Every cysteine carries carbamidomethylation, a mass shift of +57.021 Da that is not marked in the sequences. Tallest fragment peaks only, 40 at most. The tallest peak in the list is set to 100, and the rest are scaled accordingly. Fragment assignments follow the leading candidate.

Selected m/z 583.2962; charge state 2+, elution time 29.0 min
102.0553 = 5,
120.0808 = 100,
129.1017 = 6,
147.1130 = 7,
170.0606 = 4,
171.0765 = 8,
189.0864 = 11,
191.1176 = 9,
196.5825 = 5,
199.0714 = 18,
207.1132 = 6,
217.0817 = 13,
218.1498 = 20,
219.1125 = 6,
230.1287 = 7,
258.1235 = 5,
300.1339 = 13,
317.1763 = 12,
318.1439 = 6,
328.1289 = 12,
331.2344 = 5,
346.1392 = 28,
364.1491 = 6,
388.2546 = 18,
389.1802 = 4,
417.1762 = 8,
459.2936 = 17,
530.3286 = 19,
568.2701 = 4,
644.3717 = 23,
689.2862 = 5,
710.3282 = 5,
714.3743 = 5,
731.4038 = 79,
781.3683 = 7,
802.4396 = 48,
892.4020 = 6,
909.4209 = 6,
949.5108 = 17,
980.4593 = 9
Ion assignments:
a1 102.0553
immonium F 120.0808
y1-H2O 129.1017
y1 147.1130
a2 189.0864
internal FA-CO 191.1176
b2-H2O 199.0714
b2 217.0817
y2 218.1498
internal FA 219.1125
y3 331.2344
b3-H2O 346.1392
b3 364.1491
y4 388.2546
b4-H2O 417.1762
y5 459.2936
y6 530.3286
y7 644.3717
b7-H2O 689.2862
y8-NH3 714.3743
y8 731.4038
y9 802.4396
y10 949.5108
First choice: ESFASNAAGLAK
Probability: 99%
Mods: none
Formula: C50H80N14O18
Monoisotopic mass: 1164.5775 Da
Mass error: +0.3 ppm
Backbone bonds with an ion: 10 of 11
From protein: Glutamine synthetase (SMACR_09041, A0A8S8ZJC2)
Protein positions: 6-17
Species: Sordaria macrospora
Precursor neutral mass: 1164.578 Da
Order not shown by the fragments: E1-S2

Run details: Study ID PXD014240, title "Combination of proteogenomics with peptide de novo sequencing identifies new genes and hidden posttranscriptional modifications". Sample source (organism): Sordaria macrospora. Recorded for this sample: strain: R19027 (wild type); genotype: wild type; genome: PRJNA391581; material: mycelium; time: 7 days; medium: BMM liquid medium; method: trypsin digestion, pH 8. Proteins were cut into peptides with trypsin.